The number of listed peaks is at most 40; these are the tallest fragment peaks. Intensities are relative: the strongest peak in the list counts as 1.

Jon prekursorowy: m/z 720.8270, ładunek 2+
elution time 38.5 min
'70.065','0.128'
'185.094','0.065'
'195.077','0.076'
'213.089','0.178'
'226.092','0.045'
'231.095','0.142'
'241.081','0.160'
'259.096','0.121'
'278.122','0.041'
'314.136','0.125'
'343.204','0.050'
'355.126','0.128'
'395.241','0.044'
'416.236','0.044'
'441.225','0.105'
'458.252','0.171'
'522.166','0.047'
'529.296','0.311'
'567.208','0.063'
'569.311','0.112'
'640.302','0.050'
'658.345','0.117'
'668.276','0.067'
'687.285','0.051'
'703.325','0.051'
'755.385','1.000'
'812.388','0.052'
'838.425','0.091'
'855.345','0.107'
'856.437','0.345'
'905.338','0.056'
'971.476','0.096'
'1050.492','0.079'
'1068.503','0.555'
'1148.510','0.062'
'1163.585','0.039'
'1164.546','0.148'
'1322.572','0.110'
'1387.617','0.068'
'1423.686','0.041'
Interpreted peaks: 70.065 (immonium P), 185.094 (int PD-CO), 213.089 (int PD), 231.095 (a2), 241.081 (b2-H2O), 259.096 (b2), 314.136 (int PDT), 355.126 (b3-H2O), 441.225 (y3-NH3), 458.252 (y3), 529.296 (y4), 567.208 (b5-H2O), 658.345 (y5), 755.385 (y6), 838.425 (y7-H2O), 856.437 (y7), 971.476 (y8), 1050.492 (y9-H2O), 1068.503 (y9), 1164.546 (y10-H2O)
Best match: EENPDTPEAPRW, probability 99%
Modifications: none
Calculated mass: 1439.6317 Da
Error: +5.4 ppm
Share of listed intensity explained: 77%
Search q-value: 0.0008
Protein match: Dystonin (DST, Q03001)
Position in protein: 4584-4595
Measured neutral mass: 1439.639 Da
Residues the ladder does not order: P10-W12

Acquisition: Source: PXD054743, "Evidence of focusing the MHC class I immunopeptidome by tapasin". The biological material was derived from Homo sapiens. Sample conditions: strain: LCL 721.220; material: B-lymphoblast cell line; genotype: HLA-B*44:05 with tapasin; extract: MHC class I immunoaffinity purified peptides, acid eluted; fraction: 4. Prep note: protease digestion skipped. Source instrument: TripleTOF 5600.